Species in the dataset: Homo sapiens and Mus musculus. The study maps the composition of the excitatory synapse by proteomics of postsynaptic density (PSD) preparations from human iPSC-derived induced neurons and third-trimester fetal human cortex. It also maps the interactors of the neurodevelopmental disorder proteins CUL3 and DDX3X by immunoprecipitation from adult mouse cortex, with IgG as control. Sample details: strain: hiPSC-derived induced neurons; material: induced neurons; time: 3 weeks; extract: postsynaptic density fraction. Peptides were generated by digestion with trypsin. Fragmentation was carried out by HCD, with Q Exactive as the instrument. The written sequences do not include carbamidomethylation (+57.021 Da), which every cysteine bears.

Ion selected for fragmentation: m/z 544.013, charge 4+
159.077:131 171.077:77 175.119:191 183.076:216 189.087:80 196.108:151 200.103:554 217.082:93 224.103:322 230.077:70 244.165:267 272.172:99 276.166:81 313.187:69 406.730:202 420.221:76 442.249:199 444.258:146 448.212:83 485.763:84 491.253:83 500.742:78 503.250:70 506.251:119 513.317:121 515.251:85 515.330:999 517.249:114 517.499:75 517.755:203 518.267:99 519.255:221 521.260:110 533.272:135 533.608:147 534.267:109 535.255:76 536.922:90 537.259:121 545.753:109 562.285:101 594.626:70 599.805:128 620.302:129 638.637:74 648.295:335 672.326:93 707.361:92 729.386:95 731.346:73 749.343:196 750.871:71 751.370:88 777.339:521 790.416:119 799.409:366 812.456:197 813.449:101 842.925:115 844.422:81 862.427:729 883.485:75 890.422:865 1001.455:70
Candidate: ASTDNSPSSKAEDAPAKE(+14.02)EPK
Confidence in the match: 40%
Not ruled out: ASTDNSPSSKAEDAPAKEE(+14.02)PK (prob. 40%); ASTDNSPSSKAEDAPAK(+14.02)EEPK (prob. 10%)
The site of the modification is ambiguous.
Fragment ions for the first candidate:
b2	159.077
y2	244.165
y7^2	406.730
y8^2	442.249
y9-NH3^2	491.253
y15^3	533.272
y15^3 iso1	533.608
y16^3	562.285
y11^2	599.805
y18^3	638.637
y19^3	672.326
y13^2	707.361
y14^2	750.871
y14^2 iso1	751.370
y15-H2O^2	790.416
y15^2	799.409
y7	812.456
y16^2	842.925
y8	883.485